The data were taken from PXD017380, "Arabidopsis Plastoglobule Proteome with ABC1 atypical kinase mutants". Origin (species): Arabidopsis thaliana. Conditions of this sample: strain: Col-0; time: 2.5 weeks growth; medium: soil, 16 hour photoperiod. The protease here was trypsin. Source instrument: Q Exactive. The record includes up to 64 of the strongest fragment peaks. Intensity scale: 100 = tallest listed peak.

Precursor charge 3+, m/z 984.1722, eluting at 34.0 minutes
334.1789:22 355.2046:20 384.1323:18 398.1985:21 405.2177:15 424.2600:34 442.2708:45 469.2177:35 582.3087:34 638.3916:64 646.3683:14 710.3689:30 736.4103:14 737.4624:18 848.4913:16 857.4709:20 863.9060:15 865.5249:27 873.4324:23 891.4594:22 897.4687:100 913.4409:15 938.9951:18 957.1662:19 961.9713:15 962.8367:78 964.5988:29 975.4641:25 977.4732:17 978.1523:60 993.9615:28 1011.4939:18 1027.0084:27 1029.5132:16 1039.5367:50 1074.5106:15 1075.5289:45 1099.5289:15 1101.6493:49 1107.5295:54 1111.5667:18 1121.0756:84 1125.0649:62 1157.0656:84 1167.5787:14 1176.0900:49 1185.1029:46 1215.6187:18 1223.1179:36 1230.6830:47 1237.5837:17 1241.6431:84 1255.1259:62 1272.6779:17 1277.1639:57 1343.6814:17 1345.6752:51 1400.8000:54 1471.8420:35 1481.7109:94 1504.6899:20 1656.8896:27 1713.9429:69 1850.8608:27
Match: LM(ox)HALQYNSYGGGAAGLEHVQVPVPTPK
ID confidence: 99%
Mods: oxidation on M2
Elemental formula: C132H204N36O39S
Cleavages seen: 18 of 27
Precursor neutral mass: 2949.495 Da
Order not fixed by the main ion series: L1-M2, N8-S9, G12-A14, G16-L17, P23-V24, P25-K28
Peak assignments: 897.47 = y26+++, 1121.08 = y22++, 1157.07 = b22++, 1241.64 = y24++, 962.84 = precursor-CH4SO+++, 1713.94 = y18, 638.39 = y6, 1255.13 = b24++, 978.15 = precursor-H2O+++, 1277.16 = y25++, 1107.53 = b21++, 1400.80 = y13, 1345.68 = y26++, 1039.54 = y21++, 1176.09 = y23-H2O++, 1101.65 = y10, 1230.68 = y11, 1185.10 = y23++, 442.27 = y4, 1471.84 = y14, 469.22 = b4, 424.26 = y4-H2O, 582.31 = b5, 710.37 = b6, 964.60 = y9, 993.96 = b19++, 865.52 = y8, 1656.89 = y17, 873.43 = b7, 857.47 = y18++, 737.46 = y7, 939.00 = y19++, 1237.58 = b10, 848.49 = y8-NH3, 1074.51 = b9, 405.22 = internal LQY, 646.37 = b6-CH4SO, 736.41 = y14++